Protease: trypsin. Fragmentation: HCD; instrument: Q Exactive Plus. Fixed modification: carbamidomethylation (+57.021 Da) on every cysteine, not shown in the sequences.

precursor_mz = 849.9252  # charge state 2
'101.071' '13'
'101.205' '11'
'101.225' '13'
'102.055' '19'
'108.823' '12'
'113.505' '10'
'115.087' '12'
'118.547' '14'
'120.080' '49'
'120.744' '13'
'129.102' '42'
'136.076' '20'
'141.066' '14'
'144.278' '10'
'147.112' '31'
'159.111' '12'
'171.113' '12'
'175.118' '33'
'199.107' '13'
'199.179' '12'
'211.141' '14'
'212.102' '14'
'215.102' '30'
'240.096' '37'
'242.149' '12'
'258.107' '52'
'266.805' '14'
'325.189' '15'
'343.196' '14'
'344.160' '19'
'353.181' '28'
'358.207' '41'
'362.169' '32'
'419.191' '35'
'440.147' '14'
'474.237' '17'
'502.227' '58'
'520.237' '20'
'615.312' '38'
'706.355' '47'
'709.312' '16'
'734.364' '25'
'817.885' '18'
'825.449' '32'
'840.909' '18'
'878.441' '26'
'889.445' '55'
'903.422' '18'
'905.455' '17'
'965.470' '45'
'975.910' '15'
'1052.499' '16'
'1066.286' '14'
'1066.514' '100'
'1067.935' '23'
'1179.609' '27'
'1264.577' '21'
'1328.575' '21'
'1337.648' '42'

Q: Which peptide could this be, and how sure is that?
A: [+42.0106]-ATFGTITSTAPHNPNK
Probability: 99%

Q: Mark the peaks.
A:
y1 +K	147.112
y3 +PN	358.207
y6 +PHN	706.355
y8 +TA	878.441
y9 +S	965.470
y10 +T	1066.514
y11 +I	1179.609
y13 +GT	1337.648
b2 +[+42.0106]-AT	215.102
b3 +F	362.169
b4 +G	419.191
b5 +T	520.237
b7 +IT	734.364
y1-H2O	129.102
y9-H2O^2	474.237
b3-H2O	344.160
b5-H2O	502.227
b6-H2O	615.312
prec-H2O^2	840.909
internal-NP	212.102
Imm-F	120.080

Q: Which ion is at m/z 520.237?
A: Ion: b5. m/z: 520.237. Corresponds to the first 5 residues (ATFGT), charge 1+.

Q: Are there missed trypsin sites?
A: Count: 0.

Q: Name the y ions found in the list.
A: y1, y3, y6, y8, y9, y10, y11 and y13.

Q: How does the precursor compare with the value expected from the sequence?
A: Compared with the calculated m/z (849.9259), the error amounts to -0.9 ppm.